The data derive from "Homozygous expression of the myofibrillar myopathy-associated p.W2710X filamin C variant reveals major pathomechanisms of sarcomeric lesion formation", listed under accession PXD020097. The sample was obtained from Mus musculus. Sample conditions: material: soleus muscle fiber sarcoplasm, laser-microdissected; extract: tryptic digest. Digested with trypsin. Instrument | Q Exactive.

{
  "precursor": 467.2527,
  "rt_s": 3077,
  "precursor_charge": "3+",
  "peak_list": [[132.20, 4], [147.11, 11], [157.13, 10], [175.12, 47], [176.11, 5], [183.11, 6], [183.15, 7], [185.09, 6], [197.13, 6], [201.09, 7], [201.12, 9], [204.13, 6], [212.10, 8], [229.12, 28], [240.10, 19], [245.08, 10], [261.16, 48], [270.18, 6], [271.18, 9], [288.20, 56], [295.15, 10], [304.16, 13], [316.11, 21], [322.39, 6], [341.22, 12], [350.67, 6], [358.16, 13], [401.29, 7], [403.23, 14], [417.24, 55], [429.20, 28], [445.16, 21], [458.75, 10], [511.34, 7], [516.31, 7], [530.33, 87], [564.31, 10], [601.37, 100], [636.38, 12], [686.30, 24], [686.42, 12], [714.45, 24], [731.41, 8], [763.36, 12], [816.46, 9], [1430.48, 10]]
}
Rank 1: LDEAEQLALK(fo)GGK
Estimated probability: 0.45
Alternative assignments: LDEAEQIALK(fo)GGK [0.45]
Labelled peaks, taking the likeliest candidate:
  147.11 y1+ +K
  204.13 y2+ +G
  261.16 y3+ +G
  417.24 y4+ +K(fo)
  530.33 y5+ +L
  601.37 y6+ +A
  714.45 y7+ +L
  229.12 b2+ +LD
  358.16 b3+ +E
  429.20 b4+ +A
  686.30 b6+ +EQ
  201.12 a2+
  201.09 internal EA
  245.08 internal DE
  270.18 internal LK(fo)
  316.11 internal DEA
  341.22 internal ALK(fo)
  445.16 internal DEAE